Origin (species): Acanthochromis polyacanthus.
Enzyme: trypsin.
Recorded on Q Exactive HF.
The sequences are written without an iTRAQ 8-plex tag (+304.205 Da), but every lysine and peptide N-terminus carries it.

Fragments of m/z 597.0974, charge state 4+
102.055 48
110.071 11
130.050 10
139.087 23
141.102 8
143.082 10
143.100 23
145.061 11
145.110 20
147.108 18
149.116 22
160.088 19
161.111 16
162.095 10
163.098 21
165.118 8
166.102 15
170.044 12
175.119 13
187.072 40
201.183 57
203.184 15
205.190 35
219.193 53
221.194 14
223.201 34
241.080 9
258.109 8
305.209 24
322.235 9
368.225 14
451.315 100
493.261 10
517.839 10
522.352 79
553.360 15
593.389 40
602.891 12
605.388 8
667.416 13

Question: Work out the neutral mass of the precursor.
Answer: Mass (neutral) 2384.360 Da, computed as (m/z − 1.00728) × 4.

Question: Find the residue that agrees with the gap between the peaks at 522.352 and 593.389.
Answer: A gap of 71.037 fits alanine (A), residue mass 71.037.

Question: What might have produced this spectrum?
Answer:
1. KTPVAVEEGSGEAAK [confident]

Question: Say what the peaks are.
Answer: [(102.055, "immonium E"), (258.109, "internal GEA"), (305.209, "cleaved tag"), (451.315, "y(1)"), (517.839, "b(4) 2+"), (522.352, "y(2)"), (553.360, "b(5) 2+"), (593.389, "y(3)"), (602.891, "b(6) 2+"), (667.416, "b(7) 2+")]

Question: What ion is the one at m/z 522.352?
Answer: Ion: y(2). m/z: 522.352. Corresponds to the last 2 residues (AK), charge 1+.

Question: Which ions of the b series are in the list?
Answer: b4, b5, b6 and b7.